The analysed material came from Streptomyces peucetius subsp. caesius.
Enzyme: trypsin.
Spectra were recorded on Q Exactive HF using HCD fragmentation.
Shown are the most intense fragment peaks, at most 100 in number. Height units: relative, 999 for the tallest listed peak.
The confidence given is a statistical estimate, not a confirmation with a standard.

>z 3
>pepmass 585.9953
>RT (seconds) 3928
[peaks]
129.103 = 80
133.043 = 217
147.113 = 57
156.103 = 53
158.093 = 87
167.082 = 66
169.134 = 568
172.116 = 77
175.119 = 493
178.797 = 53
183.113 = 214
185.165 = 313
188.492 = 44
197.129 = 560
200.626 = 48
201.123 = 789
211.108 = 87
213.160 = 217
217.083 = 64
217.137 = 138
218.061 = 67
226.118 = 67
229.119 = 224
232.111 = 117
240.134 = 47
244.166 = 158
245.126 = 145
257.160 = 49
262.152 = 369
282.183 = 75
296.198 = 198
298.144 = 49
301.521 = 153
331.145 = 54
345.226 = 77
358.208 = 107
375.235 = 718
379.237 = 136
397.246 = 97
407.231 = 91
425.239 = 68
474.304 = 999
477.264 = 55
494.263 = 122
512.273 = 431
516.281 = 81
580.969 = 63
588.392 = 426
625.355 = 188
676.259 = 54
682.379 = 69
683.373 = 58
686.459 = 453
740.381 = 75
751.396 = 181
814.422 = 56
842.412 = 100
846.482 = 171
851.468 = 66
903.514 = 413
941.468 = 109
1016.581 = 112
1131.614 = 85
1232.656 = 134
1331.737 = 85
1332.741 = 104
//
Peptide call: EVPVVTDLGC[Carbamidomethyl]VLVLSR
Assignment confidence: high
Modified residues: carbamidomethylation on C10; Chemical formula: C77H134N20O24S; Calculated mass: 1754.9601 Da; Error: +2.3 ppm; Intensity explained: 73%; Backbone bonds with an ion: 12 of 15; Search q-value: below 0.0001; Neutral mass: 1754.964 Da; Stretches of unproven order: E1-V2, P3-V4, V11-L12
What each peak is: 133.043 (imm C(cam)) | 158.093 (y1-NH3) | 169.134 (internal VP-CO) | 175.119 (y1) | 185.165 (internal VL-CO) | 197.129 (internal VP) | 201.123 (a2) | 211.108 (b2-H2O) | 213.160 (internal VL) | 217.083 (internal TD) | 218.061 (internal GC[Carbamidomethyl]) | 229.119 (b2) | 245.126 (y2-NH3) | 262.152 (y2) | 296.198 (internal VPV) | 331.145 (internal LGC[Carbamidomethyl]) | 358.208 (y3-NH3) | 375.235 (y3) | 397.246 (a4) | 407.231 (b4-H2O) | 425.239 (b4) | 474.304 (y4) | 512.273 (internal PVVTD) | 625.355 (b6) | 686.459 (y6) | 740.381 (b7) | 846.482 (y7) | 903.514 (y8) | 1016.581 (y9) | 1131.614 (y10) | 1232.656 (y11) | 1331.737 (y12) | 1332.741 (y12 M+1)